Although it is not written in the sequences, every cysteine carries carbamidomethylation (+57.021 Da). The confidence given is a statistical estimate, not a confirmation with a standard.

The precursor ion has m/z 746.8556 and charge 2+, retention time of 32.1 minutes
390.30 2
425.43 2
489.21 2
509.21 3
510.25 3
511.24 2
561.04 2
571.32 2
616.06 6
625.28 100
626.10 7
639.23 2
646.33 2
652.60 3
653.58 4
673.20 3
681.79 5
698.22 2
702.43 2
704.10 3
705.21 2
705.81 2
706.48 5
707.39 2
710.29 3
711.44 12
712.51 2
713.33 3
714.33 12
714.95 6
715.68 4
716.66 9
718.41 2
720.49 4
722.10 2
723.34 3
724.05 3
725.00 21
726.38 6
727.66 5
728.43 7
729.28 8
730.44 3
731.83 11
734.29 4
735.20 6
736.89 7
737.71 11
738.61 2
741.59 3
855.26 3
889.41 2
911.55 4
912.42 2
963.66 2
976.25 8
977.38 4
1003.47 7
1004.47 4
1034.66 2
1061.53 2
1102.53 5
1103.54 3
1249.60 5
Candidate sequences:
- M(+15.99)NKVN(+0.98)YSESLYK (75%)
- M(+15.99)N(+0.98)KVNYSESLYK (10%)
These differ only in where the modification sits.
Organism: Mus musculus
Annotated peaks, taking the likeliest candidate: 489.21 -> b4, 726.38 -> y6, 737.71 -> p-H2O++, 889.41 -> y7

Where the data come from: The material is from Mus musculus. Sample conditions: strain: C57BL/6J; material: soleus muscle; treatment: hindlimb unloading. Peptides were generated by digestion with trypsin. Measured on LTQ Orbitrap Elite. Fragment masses are of low resolution, good to about 0.5 m/z.